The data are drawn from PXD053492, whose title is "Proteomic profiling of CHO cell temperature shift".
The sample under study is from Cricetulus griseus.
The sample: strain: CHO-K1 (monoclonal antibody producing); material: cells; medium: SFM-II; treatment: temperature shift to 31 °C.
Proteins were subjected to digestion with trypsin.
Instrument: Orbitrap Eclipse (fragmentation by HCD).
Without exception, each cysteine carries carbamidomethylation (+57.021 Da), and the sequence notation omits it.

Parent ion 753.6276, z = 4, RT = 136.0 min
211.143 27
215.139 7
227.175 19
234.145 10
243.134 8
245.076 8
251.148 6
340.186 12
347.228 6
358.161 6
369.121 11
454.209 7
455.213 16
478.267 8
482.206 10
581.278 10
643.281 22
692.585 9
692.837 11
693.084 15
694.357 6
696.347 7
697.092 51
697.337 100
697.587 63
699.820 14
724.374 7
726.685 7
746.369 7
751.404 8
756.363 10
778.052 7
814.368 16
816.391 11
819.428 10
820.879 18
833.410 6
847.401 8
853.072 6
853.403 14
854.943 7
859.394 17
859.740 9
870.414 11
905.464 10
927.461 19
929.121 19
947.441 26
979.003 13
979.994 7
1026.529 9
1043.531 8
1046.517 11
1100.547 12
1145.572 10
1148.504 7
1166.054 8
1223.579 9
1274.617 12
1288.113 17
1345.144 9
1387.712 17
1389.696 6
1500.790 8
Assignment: IIPLEDMNEFTAHILEVVNSHMMLSK, secure, 99%
Calculated monoisotopic mass: 3010.4966 Da | Precursor error: -5.1 ppm | Explained intensity: 59% | Backbone bonds with an ion: 21 of 25 | Observed mass: 3010.481 Da | Order not fixed by the main ion series: P3-L4, H21-M22, S25-K26
Fragment matches:
234.15  y2 +SK
347.23  y3 +L
478.27  y4 +M
746.37  y6 +HM
833.41  y7 +S
947.44  y8 +N
1046.52  y9 +V
1145.57  y10 +V
1274.62  y11 +E
1387.71  y12 +L
694.36  y12^2+
1500.79  y13 +I
819.43  y14^2+ +H
854.94  y15^2+ +A
905.46  y16^2+ +T
979.00  y17^2+ +F
1043.53  y18^2+ +E
1100.55  y19^2+ +N
1166.05  y20^2+ +M
1223.58  y21^2+ +D
1288.11  y22^2+ +E
929.12  y24^3+ +PL
697.09  y24^4+
227.18  b2 +II
756.36  b13^2+
1389.70  b24^2+
340.19  int(PLE)
358.16  int(LED)
455.21  int(PLED)
697.34  y24^4+ M+1
697.59  y24^4+ M+2